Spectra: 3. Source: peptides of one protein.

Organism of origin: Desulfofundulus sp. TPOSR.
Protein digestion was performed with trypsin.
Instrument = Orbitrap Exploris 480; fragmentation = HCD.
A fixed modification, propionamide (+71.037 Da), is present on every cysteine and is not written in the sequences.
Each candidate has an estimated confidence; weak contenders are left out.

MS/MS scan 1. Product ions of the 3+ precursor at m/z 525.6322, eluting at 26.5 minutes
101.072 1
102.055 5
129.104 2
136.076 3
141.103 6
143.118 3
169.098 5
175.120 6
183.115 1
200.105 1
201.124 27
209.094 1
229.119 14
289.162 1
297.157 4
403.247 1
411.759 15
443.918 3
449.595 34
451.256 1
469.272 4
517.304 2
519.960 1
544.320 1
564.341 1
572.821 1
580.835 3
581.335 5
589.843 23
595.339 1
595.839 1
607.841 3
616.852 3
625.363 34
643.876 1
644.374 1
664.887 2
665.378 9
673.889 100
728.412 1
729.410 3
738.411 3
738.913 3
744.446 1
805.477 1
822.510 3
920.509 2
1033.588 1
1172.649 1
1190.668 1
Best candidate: VEPAQLDQLLHRR
Certainty: 0.99
Matched peaks: 175.12: y1, 822.51: y6, 411.76: y6 2+, 469.27: y7 2+, 589.84: y9 2+, 625.36: y10 2+, 673.89: y11 2+, 449.60: y11 3+, 738.41: y12 2+, 229.12: b2, 451.26: y3-NH3, 564.34: y4-NH3, 805.48: y6-NH3, 403.25: y6-NH3 2+, 920.51: y7-NH3, 1033.59: y8-NH3, 517.30: y8-NH3 2+, 580.84: y9-H2O 2+, 581.34: y9-NH3 2+, 616.85: y10-NH3 2+, 664.89: y11-H2O 2+, 665.38: y11-NH3 2+, 729.41: y12-H2O 2+, 201.12: a2, 519.96: prec-NH3 3+, 141.10: int. PA-CO, 169.10: int. PA, 200.11: int. AQ, 297.16: int. PAQ, 101.07: imm(Q), 102.06: imm(E), 738.91: y12 2+ 13C

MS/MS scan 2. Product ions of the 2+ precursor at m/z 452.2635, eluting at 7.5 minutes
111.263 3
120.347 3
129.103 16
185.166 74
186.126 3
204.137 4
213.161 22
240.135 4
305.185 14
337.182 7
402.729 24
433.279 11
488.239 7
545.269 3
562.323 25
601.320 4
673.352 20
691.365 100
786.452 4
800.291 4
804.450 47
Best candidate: VLEEKTGK
Certainty: 0.99
Matched peaks: 204.14: y2, 305.19: y3, 433.28: y4, 562.32: y5, 691.37: y6, 804.45: y7, 402.73: y7 2+, 213.16: b2, 129.10: y1-H2O, 186.13: y2-H2O, 673.35: y6-H2O, 337.18: y6-H2O 2+, 185.17: a2, 488.24: int. EEKT

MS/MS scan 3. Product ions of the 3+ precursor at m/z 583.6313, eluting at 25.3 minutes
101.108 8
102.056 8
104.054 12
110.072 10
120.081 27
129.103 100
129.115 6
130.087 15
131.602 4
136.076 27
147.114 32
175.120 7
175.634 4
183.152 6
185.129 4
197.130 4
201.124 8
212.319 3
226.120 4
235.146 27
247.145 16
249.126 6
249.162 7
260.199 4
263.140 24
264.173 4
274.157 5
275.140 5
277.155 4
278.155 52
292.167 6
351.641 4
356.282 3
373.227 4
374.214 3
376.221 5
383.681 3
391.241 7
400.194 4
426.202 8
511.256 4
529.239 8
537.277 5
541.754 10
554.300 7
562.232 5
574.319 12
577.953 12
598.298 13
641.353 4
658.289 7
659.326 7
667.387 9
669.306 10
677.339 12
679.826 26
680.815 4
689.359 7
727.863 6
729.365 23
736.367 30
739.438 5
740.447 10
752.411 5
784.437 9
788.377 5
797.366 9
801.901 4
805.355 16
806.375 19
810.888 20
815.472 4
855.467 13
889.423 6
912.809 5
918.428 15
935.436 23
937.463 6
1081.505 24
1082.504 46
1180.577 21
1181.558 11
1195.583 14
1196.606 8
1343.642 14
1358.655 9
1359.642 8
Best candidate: KYVYLFEEGRADMK
Certainty: 0.99
Matched peaks: 147.11: y1, 278.16: y2, 677.34: y6, 806.38: y7, 935.44: y8, 1082.50: y9, 541.75: y9 2+, 1195.58: y10, 598.30: y10 2+, 1358.66: y11, 679.83: y11 2+, 729.37: y12 2+, 810.89: y13 2+, 292.17: b2, 391.24: b3, 554.30: b4, 667.39: b5, 736.37: b12 2+, 801.90: b13 2+, 129.10: y1-H2O, 130.09: y1-NH3, 659.33: y6-H2O, 788.38: y7-H2O, 274.16: b2-H2O, 275.14: b2-NH3, 373.23: b3-H2O, 374.21: b3-NH3, 537.28: b4-NH3, 727.86: b12-NH3 2+, 101.11: a1, 264.17: a2, 577.95: prec-NH3 3+, 235.15: int. YV-CO, 249.16: int. YL-CO, 263.14: int. YV, 277.16: int. YL, 400.19: int. GRAD, 426.20: int. YVY, 102.06: imm(E), 104.05: imm(M), 120.08: imm(F), 129.12: imm(R), 136.08: imm(Y)

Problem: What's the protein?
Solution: Pyruvate, phosphate dikinase (SAMN02745219_00017, A0A1M6A5N3, Desulfofundulus thermosubterraneus).

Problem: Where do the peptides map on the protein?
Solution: KYVYLFEEGRADMK (5-18), VLEEKTGK (73-80), VEPAQLDQLLHRR (368-380).

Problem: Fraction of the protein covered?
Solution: The peptides cover 35 of the 880 residues, i.e. 4%.